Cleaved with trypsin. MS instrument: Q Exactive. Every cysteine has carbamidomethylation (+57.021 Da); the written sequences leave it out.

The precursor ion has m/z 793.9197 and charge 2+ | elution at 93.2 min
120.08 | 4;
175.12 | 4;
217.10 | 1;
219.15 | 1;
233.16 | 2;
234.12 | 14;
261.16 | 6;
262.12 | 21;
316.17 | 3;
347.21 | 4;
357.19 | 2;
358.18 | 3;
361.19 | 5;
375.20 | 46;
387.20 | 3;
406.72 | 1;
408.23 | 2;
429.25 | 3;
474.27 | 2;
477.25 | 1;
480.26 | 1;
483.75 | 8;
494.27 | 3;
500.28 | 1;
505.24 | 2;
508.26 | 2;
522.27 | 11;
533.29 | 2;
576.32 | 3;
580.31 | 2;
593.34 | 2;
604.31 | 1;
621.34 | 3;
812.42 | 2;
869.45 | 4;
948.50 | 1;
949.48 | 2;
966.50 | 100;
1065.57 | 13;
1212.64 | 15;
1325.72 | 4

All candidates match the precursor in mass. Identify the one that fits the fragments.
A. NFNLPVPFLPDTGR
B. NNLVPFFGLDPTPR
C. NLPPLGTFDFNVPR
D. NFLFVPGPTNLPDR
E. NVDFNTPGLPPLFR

Answer: D
In terms of matched b and y ions, the counts are 3 for A, 1 for B, 1 for C, 16 for D and 1 for E.

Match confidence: 99%
Annotation: 175.12 y1, 387.20 y3, 500.28 y4, 812.42 y7, 406.72 y7^2+, 869.45 y8, 966.50 y9, 483.75 y9^2+, 1065.57 y10, 533.29 y10^2+, 1212.64 y11, 1325.72 y12, 262.12 b2, 375.20 b3, 522.27 b4, 621.34 b5, 948.50 y9-18, 949.48 y9-17, 357.19 b3-18, 358.18 b3-17, 505.24 b4-17, 604.31 b5-17, 234.12 a2, 347.21 a3, 494.27 a4, 593.34 a5, 233.16 internal FL-28, 261.16 internal FL, 408.23 internal FLF, 580.31 internal PGPTNL, 120.08 imm(F)